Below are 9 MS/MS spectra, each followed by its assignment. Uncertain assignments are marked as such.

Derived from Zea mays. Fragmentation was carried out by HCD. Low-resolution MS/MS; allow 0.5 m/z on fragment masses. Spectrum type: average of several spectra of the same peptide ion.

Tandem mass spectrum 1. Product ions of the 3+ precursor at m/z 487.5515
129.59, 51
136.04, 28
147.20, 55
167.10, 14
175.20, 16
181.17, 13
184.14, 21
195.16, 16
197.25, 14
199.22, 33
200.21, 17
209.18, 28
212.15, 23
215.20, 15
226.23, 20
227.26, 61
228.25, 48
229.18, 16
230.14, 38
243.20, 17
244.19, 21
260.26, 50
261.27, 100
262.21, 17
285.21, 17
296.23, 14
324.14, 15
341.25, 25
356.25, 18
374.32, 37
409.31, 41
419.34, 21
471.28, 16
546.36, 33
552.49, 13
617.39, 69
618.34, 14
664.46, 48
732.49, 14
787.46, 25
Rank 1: NNESDNGIAHFDK, probability 99%
Mods: none | Order taken from the database: N1-E3, S4-N6, G7-I8
Fragment ions:
147.20 y1
212.15 b2-NH3
244.19 y2-H2O or y6 3+
262.21 y2
341.25 b3-NH3
409.31 y3
546.36 y4
552.49 y10 2+
617.39 y5
618.34 y5 M+1
787.46 y7

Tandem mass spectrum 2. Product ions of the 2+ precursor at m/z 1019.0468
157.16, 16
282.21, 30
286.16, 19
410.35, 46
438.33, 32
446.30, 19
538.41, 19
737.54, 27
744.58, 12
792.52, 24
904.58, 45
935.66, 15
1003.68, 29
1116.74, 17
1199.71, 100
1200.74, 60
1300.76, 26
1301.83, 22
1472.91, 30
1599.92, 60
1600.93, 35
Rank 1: PAIGVGAGNTPVVIDETADIK, probability 90%
Mods: none | Order taken from the database: P1-I3, G4-V5, G6-N9, I14-T17, A18-K21
Fragment ions:
282.21 b3
410.35 a5
438.33 b5
446.30 y4
538.41 a7
737.54 b9
904.58 y8
935.66 b11
1003.68 y9
1116.74 b13-NH3
1199.71 y11
1200.74 y11 M+1
1300.76 y12
1301.83 y12 M+1
1472.91 b16-H2O
1599.92 y16
1600.93 y16 M+1

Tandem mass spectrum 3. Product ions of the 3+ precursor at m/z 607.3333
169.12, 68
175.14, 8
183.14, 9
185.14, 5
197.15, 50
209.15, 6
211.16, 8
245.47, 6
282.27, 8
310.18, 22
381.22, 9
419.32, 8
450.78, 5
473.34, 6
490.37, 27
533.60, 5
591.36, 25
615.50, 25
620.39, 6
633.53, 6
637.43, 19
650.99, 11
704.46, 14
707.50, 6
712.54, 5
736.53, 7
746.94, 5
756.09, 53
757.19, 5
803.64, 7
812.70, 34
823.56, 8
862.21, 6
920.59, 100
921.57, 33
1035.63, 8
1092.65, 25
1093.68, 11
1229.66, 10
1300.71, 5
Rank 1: PVLPLAHGDPSVFPAFR, probability 99%
Mods: none | Order taken from the database: P14-F16
Fragment ions:
169.12 a2
175.14 y1
197.15 b2 or y3 2+
282.27 a3
310.18 b3
450.78 b9 2+
473.34 y4-NH3
490.37 y4
591.36 b6
615.50 y11 2+
620.39 y5-NH3
637.43 y5
650.99 y12 2+
707.50 y13 2+
736.53 y6
746.94 y14-H2O 2+
756.09 y14 2+
803.64 y15-H2O 2+
812.70 y15 2+
823.56 y7
862.21 y16 2+
920.59 y8
921.57 y8 M+1
1035.63 y9
1092.65 y10
1093.68 y10 M+1
1229.66 y11
1300.71 y12

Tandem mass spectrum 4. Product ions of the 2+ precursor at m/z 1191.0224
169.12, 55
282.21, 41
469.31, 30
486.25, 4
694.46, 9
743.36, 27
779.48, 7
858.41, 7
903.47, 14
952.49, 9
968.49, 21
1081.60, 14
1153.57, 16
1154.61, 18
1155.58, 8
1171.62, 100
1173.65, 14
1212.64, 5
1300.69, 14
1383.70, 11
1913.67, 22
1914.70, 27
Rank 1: PALADPEEEEEPGNNAADGVGN(+0.98)GK, probability 75%; PALADPEEEEEPGNN(+0.98)AADGVGNGK, probability 10%
The site of the modification is ambiguous.
Fragment ions for the first candidate:
169.12 b2
282.21 b3
694.46 b7
903.47 y10
952.49 b9
1081.60 b10
1153.57 y13-H2O
1154.61 y13-NH3
1155.58 y13-NH3 M+1
1171.62 y13
1300.69 y14
1913.67 y19
1914.70 y19 M+1

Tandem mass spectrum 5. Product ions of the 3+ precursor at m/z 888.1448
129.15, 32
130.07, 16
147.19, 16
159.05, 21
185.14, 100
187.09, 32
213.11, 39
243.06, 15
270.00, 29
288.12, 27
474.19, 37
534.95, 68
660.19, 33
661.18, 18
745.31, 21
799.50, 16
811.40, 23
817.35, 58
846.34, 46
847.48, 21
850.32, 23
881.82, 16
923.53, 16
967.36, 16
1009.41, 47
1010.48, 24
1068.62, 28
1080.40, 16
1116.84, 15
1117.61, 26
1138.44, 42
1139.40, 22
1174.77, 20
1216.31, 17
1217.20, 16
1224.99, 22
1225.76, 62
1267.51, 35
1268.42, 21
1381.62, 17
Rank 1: LVTDGTEN(+0.98)HLVLWDLRPLGLTGNK, probability 80%; LVTDGTENHLVLWDLRPLGLTGN(+0.98)K, probability 10%
The site of the modification is ambiguous.
Fragment ions for the first candidate:
129.15 y1-H2O
147.19 y1
159.05 imm(W)
185.14 a2
213.11 b2
243.06 y2-H2O
534.95 y10 2+
799.50 y8
817.35 y22 3+
923.53 b16-H2O 2+
1068.62 y10
1117.61 y20 2+
1225.76 y22 2+

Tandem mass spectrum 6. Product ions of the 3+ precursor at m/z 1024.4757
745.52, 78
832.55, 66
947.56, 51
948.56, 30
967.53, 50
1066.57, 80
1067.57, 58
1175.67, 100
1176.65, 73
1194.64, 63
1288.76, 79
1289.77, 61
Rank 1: LFFHDC(+57.02)FVQGC(+57.02)DASVLLDDSPTLTGEK, probability 90%
Mods: carbamidomethylation on C6 and carbamidomethylation on C11 | Order taken from the database: L1-F7, G10-V15, L17-D18, P21-K27
Fragment ions:
745.52 y7
832.55 y8
947.56 y9
948.56 y9 M+1
967.53 b7
1066.57 b8
1067.57 b8 M+1
1175.67 y11
1176.65 y11 M+1
1194.64 b9
1288.76 y12
1289.77 y12 M+1

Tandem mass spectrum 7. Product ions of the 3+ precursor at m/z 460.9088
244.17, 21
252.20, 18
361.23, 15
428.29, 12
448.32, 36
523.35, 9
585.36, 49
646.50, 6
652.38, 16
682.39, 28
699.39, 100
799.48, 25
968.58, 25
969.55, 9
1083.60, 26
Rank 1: LLAN(+0.98)GLVNHDGEK, probability 80%; LLANGLVN(+0.98)HDGEK, probability 10%
The site of the modification is ambiguous.
Fragment ions for the first candidate:
448.32 y4
585.36 y5
682.39 y6-NH3 or b7
699.39 y6
968.58 y9
969.55 y9 M+1
1083.60 y10

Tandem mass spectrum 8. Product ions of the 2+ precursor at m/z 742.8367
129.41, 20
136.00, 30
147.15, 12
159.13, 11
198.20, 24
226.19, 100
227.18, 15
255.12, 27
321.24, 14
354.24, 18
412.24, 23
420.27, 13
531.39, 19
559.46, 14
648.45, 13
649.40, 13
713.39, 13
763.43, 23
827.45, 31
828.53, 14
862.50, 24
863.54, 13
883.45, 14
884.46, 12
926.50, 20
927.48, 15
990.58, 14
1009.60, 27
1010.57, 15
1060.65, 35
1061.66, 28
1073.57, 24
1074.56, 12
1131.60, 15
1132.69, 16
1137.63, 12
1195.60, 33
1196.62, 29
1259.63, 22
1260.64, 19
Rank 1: PQWFVNC(+57.02)STM(+15.99)AK, probability 99%
Mods: carbamidomethylation on C7 and oxidation on M10 | Order taken from the database: P1-Q2, C7-A11
Fragment ions:
147.15 y1
159.13 imm(W)
198.20 a2
226.19 b2
412.24 b3
531.39 a4
559.46 b4
713.39 y6
827.45 y7
828.53 y7 M+1
926.50 y8
927.48 y8 M+1
1073.57 y9
1074.56 y9 M+1
1259.63 y10
1260.64 y10 M+1

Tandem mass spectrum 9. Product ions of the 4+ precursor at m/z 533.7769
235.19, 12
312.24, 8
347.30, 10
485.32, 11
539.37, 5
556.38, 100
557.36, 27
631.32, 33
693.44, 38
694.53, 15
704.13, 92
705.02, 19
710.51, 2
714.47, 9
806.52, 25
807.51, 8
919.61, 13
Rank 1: QLSEMHPVYQLLHPHFR, probability 90%
Mods: none | Order taken from the database: Q1-L2, S3-H6, P7-Q10, P14-R17
Fragment ions:
312.24 b3-NH3
347.30 y5 2+
539.37 y4-NH3
556.38 y4
557.36 y4 M+1
631.32 y15 3+
693.44 y5
694.53 y5 M+1
704.13 y11 2+
806.52 y6
807.51 y6 M+1
919.61 y7